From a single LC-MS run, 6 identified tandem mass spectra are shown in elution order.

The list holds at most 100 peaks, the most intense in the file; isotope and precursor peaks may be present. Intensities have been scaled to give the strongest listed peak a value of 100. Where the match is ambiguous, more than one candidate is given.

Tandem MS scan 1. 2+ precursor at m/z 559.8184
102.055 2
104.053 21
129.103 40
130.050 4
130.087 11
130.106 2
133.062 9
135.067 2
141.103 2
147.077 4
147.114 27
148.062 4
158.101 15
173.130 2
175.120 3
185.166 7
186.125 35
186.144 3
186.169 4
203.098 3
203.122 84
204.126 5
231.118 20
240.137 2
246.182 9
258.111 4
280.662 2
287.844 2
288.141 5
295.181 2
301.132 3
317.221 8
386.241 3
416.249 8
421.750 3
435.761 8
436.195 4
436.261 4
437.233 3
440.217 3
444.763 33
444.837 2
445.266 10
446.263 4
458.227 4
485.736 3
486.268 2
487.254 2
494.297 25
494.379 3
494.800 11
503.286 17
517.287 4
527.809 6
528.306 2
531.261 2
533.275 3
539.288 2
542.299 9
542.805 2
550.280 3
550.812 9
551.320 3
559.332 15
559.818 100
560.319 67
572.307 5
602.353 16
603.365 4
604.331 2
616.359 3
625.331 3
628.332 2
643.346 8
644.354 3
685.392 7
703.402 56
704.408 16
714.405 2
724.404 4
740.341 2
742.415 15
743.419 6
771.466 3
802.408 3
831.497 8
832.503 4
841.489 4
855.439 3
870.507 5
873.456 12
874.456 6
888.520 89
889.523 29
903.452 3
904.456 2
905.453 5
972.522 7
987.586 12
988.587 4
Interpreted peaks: 147.114: y_1 +K, 246.182: y_2 +V, 317.221: y_3 +A, 446.263: y_4 +E, 503.286: y_5 +G, 602.353: y_6 +V, 703.402: y_7 +T, 831.497: y_8 +K, 416.249: y_8^2, 888.520: y_9 +G, 444.763: y_9^2, 987.586: y_10 +V, 494.297: y_10^2, 231.118: b_2 +MV, 288.141: b_3 +G, 517.287: b_5 +KT, 616.359: b_6 +V, 802.408: b_8 +GE, 873.456: b_9 +A, 437.233: b_9^2, 972.522: b_10 +V, 129.103: y_1-H2O, 130.087: y_1-NH3, 685.392: y_7-H2O, 870.507: y_9-H2O, 435.761: y_9-H2O^2, 855.439: b_9-H2O, 203.122: a_2, 550.812: prec-H2O^2, 559.818: prec^2, 186.125: internal GK, 258.111: internal GEA, 386.241: internal VGKT, 102.055: imm. E, 104.053: imm. M, 130.106: y_1-H2O isotope, 204.126: a_2 isotope, 436.261: y_9-H2O^2 isotope, 445.266: y_9^2 isotope, 494.800: y_10^2 isotope, 560.319: prec^2 isotope, 704.408: y_7 isotope, 832.503: y_8 isotope, 874.456: b_9 isotope, 889.523: y_9 isotope, 988.587: y_10 isotope
Peptide call: MVGKTVGEAVK (confident, 99%)

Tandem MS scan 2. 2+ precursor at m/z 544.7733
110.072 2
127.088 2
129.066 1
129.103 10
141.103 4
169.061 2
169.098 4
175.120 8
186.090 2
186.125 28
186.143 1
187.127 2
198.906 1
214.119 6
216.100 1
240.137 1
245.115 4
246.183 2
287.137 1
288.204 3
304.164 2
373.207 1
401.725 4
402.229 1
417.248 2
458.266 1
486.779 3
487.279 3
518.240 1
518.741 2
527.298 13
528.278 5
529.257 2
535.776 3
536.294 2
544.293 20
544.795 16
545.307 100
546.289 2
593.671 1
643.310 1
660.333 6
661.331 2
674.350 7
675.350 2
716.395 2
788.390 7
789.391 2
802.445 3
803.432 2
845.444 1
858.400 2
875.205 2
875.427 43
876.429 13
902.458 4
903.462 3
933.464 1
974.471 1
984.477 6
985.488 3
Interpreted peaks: 175.120: y_1 +R, 304.164: y_2 +E, 417.248: y_3 +L, 660.333: y_5 +DQ, 788.390: y_6 +Q, 875.427: y_7 +S, 214.119: b_2 +NV, 287.137: y_2-NH3, 527.298: y_4-H2O, 528.278: y_4-NH3, 643.310: y_5-NH3, 858.400: y_7-NH3, 186.125: a_2, 535.776: prec-H2O^2, 216.100: internal SQ, 187.127: a_2 isotope, 661.331: y_5 isotope, 789.391: y_6 isotope, 876.429: y_7 isotope
Peptide call: NVSQDQLER (confident, 99%)

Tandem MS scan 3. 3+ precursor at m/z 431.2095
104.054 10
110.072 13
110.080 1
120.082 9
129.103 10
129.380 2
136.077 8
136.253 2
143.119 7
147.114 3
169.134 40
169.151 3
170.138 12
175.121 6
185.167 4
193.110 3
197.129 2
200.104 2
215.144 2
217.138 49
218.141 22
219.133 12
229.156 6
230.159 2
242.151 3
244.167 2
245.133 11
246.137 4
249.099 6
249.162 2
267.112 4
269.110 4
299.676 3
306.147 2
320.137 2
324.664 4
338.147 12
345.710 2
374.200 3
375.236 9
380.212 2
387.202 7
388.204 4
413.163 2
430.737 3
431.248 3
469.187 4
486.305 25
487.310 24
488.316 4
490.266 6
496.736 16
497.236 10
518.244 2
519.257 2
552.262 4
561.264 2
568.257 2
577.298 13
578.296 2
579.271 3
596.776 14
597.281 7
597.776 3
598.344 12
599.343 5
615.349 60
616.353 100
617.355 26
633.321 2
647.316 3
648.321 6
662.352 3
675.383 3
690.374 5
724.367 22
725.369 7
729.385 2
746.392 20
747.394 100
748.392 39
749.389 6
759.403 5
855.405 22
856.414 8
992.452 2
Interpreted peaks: 175.121: y_1 +R, 375.236: y_3 +TV, 490.266: y_4 +D, 577.298: y_5 +S, 724.367: y_6 +F, 855.405: y_7 +M, 992.452: y_8 +H, 496.736: y_8^2, 561.264: y_9^2 +E, 596.776: y_10^2 +A, 568.257: b_5, 552.262: y_9-H2O^2, 143.119: a_2, 320.137: internal AEH-H2O, 338.147: internal AEH, 469.187: internal AEHM, 104.054: imm. M, 110.072: imm. H, 120.082: imm. F, 497.236: y_8^2 isotope, 578.296: y_5 isotope, 597.281: y_10^2 isotope, 725.369: y_6 isotope, 856.414: y_7 isotope
Peptide call: VAEHMFSDTVR (confident, 99%)

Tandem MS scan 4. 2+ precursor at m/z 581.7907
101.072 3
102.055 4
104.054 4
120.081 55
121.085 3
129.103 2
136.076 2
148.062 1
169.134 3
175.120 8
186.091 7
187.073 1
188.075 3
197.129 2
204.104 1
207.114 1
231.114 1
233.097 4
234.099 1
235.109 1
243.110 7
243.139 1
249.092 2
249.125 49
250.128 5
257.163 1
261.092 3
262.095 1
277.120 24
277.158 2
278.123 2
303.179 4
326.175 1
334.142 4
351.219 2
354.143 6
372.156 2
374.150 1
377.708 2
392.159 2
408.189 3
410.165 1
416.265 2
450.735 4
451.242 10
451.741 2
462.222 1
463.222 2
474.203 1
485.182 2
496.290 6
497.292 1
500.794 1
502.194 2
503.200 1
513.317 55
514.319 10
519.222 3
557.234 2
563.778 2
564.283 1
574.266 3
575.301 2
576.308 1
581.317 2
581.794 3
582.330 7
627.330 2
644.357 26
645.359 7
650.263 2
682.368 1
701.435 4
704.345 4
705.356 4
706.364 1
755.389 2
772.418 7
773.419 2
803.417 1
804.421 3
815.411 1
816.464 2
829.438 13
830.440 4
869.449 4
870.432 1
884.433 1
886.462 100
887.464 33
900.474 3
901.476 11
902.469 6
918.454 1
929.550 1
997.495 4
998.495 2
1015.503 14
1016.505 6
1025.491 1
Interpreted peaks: 175.120: y_1 +R, 303.179: y_2 +Q, 416.265: y_3 +L, 513.317: y_4 +P, 644.357: y_5 +M, 772.418: y_6 +Q, 829.438: y_7 +G, 886.462: y_8 +G, 1015.503: y_9 +E, 277.120: b_2 +FE, 334.142: b_3 +G, 519.222: b_5 +GQ, 650.263: b_6 +M, 496.290: y_4-NH3, 627.330: y_5-NH3, 755.389: y_6-NH3, 997.495: y_9-H2O, 502.194: b_5-NH3, 249.125: a_2, 581.794: prec^2, 187.073: internal EG, 243.110: internal GGQ, 372.156: internal EGGQ, 374.150: internal GGQM, 101.072: imm. Q, 102.055: imm. E, 104.054: imm. M, 120.081: imm. F, 121.085: imm. F isotope, 250.128: a_2 isotope, 278.123: b_2 isotope, 497.292: y_4-NH3 isotope, 514.319: y_4 isotope, 645.359: y_5 isotope, 773.419: y_6 isotope, 830.440: y_7 isotope, 887.464: y_8 isotope, 998.495: y_9-H2O isotope, 1016.505: y_9 isotope
Peptide call: FEGGQMPLQR (confident, 99%)

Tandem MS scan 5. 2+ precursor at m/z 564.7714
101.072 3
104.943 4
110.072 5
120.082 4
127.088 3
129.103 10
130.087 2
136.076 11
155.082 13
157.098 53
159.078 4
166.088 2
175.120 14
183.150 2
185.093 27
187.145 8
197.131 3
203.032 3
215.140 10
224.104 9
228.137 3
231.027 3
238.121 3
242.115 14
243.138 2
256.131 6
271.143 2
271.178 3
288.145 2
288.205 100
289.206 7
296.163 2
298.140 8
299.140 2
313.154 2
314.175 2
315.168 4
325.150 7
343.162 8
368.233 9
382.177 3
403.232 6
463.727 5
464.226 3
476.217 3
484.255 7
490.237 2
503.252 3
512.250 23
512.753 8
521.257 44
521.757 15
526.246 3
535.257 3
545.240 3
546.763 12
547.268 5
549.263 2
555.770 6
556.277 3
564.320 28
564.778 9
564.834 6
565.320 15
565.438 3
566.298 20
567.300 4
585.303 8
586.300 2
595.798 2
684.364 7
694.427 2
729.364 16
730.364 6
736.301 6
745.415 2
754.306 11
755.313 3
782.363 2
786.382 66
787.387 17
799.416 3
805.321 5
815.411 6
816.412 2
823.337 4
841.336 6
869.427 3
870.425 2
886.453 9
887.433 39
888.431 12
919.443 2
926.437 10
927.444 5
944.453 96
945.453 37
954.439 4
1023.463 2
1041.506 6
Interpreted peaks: 175.120: y_1 +R, 288.205: y_2 +L, 403.232: y_3 +D, 729.364: y_5 +YY, 786.382: y_6 +G, 887.433: y_7 +T, 944.453: y_8 +G, 1041.506: y_9 +P, 521.257: y_9^2, 185.093: b_2 +SP, 242.115: b_3 +G, 343.162: b_4 +T, 841.336: b_8, 271.178: y_2-NH3, 869.427: y_7-H2O, 926.437: y_8-H2O, 463.727: y_8-H2O^2, 512.250: y_9-H2O^2, 224.104: b_3-H2O, 325.150: b_4-H2O, 382.177: b_5-H2O, 545.240: b_6-H2O, 823.337: b_8-H2O, 157.098: a_2, 315.168: a_4, 555.770: prec-H2O^2, 127.088: internal PG-CO, 155.082: internal PG, 159.078: internal GT, 238.121: internal PGT-H2O, 256.131: internal PGT, 313.154: internal PGTG, 476.217: internal PGTGY, 136.076: imm. Y, 289.206: y_2 isotope, 464.226: y_8-H2O^2 isotope, 512.753: y_9-H2O^2 isotope, 521.757: y_9^2 isotope, 556.277: prec-H2O^2 isotope, 730.364: y_5 isotope, 787.387: y_6 isotope, 870.425: y_7-H2O isotope, 888.431: y_7 isotope, 927.444: y_8-H2O isotope, 945.453: y_8 isotope
Peptide call: SPGTGYYDLR (confident, 99%)

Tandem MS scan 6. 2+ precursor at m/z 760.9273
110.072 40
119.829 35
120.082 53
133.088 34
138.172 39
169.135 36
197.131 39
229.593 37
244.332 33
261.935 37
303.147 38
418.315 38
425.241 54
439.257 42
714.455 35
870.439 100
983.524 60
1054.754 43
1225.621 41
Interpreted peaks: 303.147: y_2 +HF, 870.439: y_7, 983.524: y_8 +L, 197.131: b_2 +VP, 425.241: b_4 +VE, 169.135: a_2, 439.257: internal PVEI, 110.072: imm. H, 120.082: imm. F
Peptide call: VPVEILPIDLEHF (probable, 90%)

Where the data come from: Species of origin: Desulfofundulus sp. TPOSR. The sample: strain: TPOSR (DSM 110707); genome: GCF_011393055.1; material: cells; treatment: methanol (20 mM) as electron donor; time: mid-exponential phase. Protease used: trypsin. Instrument: Orbitrap Exploris 480, HCD.